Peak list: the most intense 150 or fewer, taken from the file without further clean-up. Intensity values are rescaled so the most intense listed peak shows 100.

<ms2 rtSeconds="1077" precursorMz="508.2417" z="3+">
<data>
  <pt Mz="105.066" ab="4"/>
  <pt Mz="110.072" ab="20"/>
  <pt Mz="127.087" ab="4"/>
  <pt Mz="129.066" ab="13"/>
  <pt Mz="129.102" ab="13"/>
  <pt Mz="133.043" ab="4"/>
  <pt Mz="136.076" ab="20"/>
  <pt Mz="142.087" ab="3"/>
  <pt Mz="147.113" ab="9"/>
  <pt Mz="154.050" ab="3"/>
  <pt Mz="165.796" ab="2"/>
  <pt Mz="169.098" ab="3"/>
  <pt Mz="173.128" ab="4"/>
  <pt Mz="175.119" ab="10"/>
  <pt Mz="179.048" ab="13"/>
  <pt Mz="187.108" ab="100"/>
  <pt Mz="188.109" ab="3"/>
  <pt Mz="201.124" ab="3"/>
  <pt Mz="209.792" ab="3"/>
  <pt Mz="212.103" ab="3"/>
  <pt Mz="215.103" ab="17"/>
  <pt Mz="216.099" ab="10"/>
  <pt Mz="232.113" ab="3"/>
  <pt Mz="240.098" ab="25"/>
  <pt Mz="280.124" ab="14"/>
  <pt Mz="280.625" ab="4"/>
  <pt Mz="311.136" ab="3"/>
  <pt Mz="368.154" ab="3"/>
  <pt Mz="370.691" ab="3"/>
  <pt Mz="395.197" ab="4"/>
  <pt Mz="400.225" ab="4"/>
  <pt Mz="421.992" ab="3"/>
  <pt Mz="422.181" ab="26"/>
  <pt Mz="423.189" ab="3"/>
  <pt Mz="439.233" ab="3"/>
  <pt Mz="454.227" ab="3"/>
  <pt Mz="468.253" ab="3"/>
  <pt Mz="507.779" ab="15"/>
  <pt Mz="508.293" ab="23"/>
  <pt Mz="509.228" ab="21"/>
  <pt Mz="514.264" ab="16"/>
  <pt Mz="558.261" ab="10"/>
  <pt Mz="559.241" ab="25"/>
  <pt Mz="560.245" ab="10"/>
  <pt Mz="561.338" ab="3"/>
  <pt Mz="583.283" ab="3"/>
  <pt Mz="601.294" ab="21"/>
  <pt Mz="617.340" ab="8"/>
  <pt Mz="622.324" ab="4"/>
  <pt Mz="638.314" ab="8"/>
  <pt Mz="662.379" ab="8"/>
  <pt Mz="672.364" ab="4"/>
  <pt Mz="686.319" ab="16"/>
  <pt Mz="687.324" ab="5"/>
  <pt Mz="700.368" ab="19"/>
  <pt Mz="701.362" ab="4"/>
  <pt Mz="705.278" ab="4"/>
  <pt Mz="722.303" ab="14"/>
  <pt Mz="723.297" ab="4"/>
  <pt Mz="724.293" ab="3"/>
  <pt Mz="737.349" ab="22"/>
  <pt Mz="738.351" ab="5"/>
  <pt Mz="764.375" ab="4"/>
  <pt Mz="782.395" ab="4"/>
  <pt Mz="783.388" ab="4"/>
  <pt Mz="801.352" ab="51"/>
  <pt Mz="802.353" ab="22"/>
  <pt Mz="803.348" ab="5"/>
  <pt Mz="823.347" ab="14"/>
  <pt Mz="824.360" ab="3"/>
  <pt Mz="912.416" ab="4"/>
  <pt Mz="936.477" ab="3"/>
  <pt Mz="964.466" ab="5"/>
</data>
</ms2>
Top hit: RLEDSVTYHC(cam)SR
Match confidence: 99%
Calculated mass: 1521.6994 Da; Mass error: +2.5 ppm; Backbone bonds with an ion: 7 of 11; Neutral mass: 1521.703 Da; Residues whose order the peaks leave open: R1-D4, C10-S11
Peak assignments: 175.119 y1, 422.181 y3, 559.241 y4, 280.124 y4(2+), 722.303 y5, 823.347 y6, 514.264 b4, 601.294 b5, 700.368 b6, 964.466 b8, 705.278 y5-NH3, 127.087 b2-NH3(2+), 583.283 b5-H2O, 783.388 b7-H2O, 672.364 a6, 936.477 a8, 110.072 immonium H, 133.043 immonium C(cam), 136.076 immonium Y, 280.625 y4(2+) isotope, 560.245 y4 isotope

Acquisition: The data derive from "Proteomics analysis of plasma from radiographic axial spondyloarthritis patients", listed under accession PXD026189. The analysed material came from Homo sapiens. Recorded for this sample: material: depleted plasma; treatment: adalimumab; clinical group: axial spondyloarthritis, non-responder. Protein cleavage by trypsin. Acquisition instrument: Q Exactive HF.